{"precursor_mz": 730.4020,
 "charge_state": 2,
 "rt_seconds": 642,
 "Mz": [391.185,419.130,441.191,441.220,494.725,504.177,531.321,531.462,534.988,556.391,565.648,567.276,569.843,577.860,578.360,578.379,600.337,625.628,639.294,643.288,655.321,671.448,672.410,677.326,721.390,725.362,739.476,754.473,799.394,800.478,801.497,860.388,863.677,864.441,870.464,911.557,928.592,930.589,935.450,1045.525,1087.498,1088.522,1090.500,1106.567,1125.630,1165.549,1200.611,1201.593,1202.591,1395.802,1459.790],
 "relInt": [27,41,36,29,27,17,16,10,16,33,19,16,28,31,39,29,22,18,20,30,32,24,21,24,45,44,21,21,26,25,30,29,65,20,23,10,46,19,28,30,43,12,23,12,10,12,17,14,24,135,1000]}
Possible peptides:
  (ac)-M(ox)DNIKEAQVILK (very strong)
Modifications: acetylation on the N-terminus and oxidation on M1; Mass error: +9.7 ppm; Matched intensity: 59%; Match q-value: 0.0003; From protein: Receptor for activated c kinase, putative (RACK, A0A0Y9VKA3); Position in protein: 1-12; Measured neutral mass: 1458.789 Da; Residues whose order the peaks leave open: M1-D2, L11-K12
Peaks accounted for: b3 419.130, b8(2+) 494.725, y10-17(2+) 569.843, y10(2+) 578.360, b5-17 643.288, y6 671.448, precursor-18(2+) 721.390, y7 800.478, b7 860.388, y8-17 911.557, y8 928.592, b9 1087.498, b10 1200.611, precursor 1459.790

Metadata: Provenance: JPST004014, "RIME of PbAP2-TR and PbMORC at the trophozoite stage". organism=Plasmodium berghei. Sample conditions: material: parasites from infected mouse whole blood; time: 12 h post infection (trophozoite stage); extract: anti-GFP chromatin immunoprecipitation (RIME). Proteolysis: trypsin.